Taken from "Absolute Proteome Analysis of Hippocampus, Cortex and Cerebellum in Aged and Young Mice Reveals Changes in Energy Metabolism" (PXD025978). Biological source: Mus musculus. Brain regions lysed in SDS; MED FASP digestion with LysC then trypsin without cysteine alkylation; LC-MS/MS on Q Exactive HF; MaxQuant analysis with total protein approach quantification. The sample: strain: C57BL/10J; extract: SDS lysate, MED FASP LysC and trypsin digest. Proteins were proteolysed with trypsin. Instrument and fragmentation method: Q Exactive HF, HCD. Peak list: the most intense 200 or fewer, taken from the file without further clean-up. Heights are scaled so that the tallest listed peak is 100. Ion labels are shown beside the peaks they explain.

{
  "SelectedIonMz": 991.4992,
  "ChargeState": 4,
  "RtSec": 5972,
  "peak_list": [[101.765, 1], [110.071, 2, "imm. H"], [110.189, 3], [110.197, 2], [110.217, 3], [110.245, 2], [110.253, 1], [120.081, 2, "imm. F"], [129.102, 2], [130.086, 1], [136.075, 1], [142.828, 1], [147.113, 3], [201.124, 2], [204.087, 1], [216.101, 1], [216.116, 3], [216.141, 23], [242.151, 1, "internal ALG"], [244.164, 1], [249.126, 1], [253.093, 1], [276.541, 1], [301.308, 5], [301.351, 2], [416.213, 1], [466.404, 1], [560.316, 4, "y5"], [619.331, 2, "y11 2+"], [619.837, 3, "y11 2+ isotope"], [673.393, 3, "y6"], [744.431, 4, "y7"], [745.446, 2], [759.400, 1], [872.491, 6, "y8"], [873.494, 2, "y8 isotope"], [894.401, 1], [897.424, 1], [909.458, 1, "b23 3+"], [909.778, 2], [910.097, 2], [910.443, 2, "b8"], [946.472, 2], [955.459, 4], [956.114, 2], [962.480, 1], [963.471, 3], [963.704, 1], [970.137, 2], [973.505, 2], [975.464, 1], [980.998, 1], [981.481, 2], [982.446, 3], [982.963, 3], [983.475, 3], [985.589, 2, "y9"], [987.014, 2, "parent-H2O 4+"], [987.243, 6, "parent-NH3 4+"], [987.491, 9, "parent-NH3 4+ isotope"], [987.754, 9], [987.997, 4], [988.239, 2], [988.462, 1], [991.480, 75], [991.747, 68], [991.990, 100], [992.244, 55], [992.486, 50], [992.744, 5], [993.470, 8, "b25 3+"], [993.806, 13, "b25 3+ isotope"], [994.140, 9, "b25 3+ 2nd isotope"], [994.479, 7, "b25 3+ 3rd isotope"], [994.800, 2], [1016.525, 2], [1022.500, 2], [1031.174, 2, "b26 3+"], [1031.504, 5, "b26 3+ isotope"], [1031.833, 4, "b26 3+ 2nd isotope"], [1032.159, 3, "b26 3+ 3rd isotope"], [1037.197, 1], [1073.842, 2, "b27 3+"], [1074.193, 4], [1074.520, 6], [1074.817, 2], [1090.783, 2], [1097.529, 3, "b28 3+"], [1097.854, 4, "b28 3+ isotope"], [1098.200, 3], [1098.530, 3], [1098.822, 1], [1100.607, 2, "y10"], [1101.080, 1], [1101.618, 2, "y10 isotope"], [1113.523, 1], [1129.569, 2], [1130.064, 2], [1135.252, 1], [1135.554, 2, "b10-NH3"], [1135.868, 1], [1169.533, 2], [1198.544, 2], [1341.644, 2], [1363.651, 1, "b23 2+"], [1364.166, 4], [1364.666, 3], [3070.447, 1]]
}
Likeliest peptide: LPEELGRDQNTVETLQRMHTTFEHDIQALGTQVR, 0.60